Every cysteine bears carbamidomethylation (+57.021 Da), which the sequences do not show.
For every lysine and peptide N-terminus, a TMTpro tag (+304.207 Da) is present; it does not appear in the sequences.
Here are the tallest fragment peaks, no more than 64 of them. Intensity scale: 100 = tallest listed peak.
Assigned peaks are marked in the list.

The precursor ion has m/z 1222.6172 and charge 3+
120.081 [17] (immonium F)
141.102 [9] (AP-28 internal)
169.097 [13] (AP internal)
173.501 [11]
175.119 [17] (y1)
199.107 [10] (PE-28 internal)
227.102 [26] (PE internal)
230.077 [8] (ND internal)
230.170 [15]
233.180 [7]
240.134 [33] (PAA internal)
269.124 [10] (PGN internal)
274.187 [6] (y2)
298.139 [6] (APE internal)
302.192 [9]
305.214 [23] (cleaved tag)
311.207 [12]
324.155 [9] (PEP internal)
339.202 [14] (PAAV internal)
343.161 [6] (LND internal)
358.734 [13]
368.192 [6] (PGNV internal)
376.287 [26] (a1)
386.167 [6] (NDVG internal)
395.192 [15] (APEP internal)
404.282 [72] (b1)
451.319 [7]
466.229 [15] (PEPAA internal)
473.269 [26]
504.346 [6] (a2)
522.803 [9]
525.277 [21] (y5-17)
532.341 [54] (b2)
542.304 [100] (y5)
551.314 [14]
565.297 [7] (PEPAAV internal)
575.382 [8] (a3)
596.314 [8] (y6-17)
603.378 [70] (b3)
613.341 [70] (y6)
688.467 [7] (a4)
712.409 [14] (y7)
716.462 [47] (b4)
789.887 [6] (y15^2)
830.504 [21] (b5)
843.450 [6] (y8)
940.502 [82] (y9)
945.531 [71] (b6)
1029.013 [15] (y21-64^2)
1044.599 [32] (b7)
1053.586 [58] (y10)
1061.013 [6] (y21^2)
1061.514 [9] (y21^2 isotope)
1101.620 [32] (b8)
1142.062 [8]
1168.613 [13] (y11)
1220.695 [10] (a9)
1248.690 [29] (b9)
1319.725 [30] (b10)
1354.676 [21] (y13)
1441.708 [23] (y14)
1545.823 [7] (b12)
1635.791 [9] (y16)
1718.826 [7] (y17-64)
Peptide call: VQALNDVGFAPEPAAVM[Oxidation]GHSGEDLPMVAPGNVR, 99%
Modified residues: oxidation on M17; Formula: C153[13C]7H254N42[15N]2O50S2; Calculated monoisotopic mass: 3664.8302 Da; Error: -0.1 ppm; Matched intensity: 91%; Bonds covered: 24 of 32; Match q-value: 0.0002

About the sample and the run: Source species: Rattus norvegicus. Experimental condition: material: whole brain. Digestion protease: trypsin. Recorded with HCD fragmentation (instrument: Orbitrap Fusion).